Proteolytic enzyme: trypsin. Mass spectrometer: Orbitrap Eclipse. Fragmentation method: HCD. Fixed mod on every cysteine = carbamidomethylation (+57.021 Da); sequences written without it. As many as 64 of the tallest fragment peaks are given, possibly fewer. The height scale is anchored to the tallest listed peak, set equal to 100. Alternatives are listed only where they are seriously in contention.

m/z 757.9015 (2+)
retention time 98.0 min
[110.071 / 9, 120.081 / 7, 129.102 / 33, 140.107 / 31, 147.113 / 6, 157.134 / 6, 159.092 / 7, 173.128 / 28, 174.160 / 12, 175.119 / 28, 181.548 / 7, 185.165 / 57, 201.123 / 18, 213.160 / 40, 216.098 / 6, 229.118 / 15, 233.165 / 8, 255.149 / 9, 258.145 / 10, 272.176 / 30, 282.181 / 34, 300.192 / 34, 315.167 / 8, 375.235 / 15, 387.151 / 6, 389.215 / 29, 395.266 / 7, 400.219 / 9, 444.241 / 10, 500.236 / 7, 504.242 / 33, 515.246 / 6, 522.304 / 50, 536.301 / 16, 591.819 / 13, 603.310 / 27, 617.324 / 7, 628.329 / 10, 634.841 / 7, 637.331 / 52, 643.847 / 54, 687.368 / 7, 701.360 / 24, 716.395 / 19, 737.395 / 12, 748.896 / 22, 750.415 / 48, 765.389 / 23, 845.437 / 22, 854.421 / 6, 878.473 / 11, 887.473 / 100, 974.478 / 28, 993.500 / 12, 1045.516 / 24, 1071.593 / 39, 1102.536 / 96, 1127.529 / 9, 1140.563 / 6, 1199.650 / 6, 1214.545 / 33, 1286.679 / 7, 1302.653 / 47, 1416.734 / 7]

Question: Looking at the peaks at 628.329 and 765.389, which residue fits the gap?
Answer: That is a gap of 137.060, so it matches histidine (H) (residue mass 137.059).

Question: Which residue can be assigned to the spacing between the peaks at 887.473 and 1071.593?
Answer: The residue matching the gap of 184.120 is lysine (K) with propionylation, residue mass 184.121.

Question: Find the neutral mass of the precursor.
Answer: 1513.788 Da, where the mass equals 2 times (m/z − 1.00728).

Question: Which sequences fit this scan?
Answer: LDSQK(prop)HIDFSLR - 0.90

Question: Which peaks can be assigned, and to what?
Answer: 110.07: Imm-H, 120.08: Imm-F, 175.12: y1, 201.12: a2, 216.10: internal-SQ, 229.12: b2, 375.24: y3, 400.22: internal-SQK(prop), 444.24: y7^2, 515.25: internal-DSQK(prop), 522.30: y4, 536.30: y8^2, 591.82: y9-NH3^2, 628.33: b5, 634.84: y10-H2O^2, 637.33: y5, 643.85: y10^2, 701.36: y11^2, 737.40: a6, 748.90: precursor-H2O^2, 750.42: y6, 765.39: b6, 878.47: b7, 887.47: y7, 993.50: b8, 1071.59: y8, 1140.56: b9, 1199.65: y9, 1286.68: y10

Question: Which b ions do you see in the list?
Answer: b2, b5, b6, b7, b8 and b9.

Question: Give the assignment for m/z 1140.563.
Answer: m/z 1140.563 represents b9, namely the first 9 residues (LDSQKHIDF), charge 1+.